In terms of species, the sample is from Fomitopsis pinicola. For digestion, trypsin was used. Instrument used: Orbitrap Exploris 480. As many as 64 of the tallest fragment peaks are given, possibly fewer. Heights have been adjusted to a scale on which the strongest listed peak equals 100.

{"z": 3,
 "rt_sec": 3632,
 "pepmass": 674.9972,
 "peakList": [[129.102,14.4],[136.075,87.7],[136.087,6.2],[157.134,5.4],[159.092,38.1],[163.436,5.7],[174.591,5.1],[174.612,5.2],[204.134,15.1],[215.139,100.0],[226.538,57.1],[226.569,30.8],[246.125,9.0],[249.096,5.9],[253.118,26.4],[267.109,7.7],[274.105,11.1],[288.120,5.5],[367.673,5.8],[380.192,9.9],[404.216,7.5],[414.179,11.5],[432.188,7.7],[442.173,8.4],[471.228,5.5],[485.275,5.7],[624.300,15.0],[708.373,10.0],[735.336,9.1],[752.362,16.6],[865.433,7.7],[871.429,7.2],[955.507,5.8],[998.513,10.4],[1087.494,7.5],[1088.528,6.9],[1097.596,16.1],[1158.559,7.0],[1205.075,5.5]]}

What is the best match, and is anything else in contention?
EHILNTYSEAIQGYAEGK - confident, 99%

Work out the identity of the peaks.
129.10 y1-H2O
136.08 imm(Y)
204.13 y2
249.10 b2-H2O
267.11 b2
288.12 int. SEA
367.67 y7-H2O++
380.19 b3
404.22 y4
471.23 b8-NH3++
624.30 y6
708.37 b6
735.34 y7-NH3
752.36 y7
865.43 y8
871.43 b7
1087.49 b9
1158.56 b10

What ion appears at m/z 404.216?
The peak at m/z 404.216 is assigned to y4, which represents the last 4 residues (AEGK), charge 1+.

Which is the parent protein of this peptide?
FAD/NAD-binding domain-containing protein (FOMPIDRAFT_97467, S8F070, Fomitopsis schrenkii), residues 364 to 381.

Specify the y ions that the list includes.
y2, y4, y6, y7 and y8.

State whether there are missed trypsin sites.
None were missed.